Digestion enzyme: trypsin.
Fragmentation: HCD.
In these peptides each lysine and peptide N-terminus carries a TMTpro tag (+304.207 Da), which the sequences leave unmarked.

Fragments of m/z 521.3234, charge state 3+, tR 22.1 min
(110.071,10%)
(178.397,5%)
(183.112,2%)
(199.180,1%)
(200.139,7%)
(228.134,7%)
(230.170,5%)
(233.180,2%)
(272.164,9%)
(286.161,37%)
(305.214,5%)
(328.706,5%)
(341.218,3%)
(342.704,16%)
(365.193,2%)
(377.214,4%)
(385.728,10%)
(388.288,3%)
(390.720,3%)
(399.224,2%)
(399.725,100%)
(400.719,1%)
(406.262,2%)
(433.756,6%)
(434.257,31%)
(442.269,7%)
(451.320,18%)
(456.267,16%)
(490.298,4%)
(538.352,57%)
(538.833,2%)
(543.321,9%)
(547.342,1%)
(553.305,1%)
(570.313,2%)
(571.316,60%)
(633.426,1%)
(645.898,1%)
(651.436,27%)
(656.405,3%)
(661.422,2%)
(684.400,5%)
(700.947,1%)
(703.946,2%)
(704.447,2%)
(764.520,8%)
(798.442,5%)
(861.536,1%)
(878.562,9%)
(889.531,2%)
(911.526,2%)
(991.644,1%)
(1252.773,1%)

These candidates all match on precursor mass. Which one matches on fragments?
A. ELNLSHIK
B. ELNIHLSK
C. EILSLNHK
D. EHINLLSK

Option D.

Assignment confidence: very high
Peak assignments: 399.725 is b4++, 571.316 is b2, 538.352 is y2, 286.161 is b2++, 434.257 is b1, 651.436 is y3, 451.320 is y1, 342.704 is b3++, 456.267 is b5++, 110.071 is H immonium, 543.321 is a2, 878.562 is y5, 764.520 is y4, 228.134 is IN internal, 200.139 is IN-CO internal, 305.214 is tag ion, 684.400 is b3, 798.442 is b4, 656.405 is a3, 341.218 is INL internal, 390.720 is b4-H2O++, 911.526 is b5, 406.262 is a1, 365.193 is HIN internal, 861.536 is y5-NH3, 553.305 is b2-H2O, 991.644 is y6, 633.426 is y3-H2O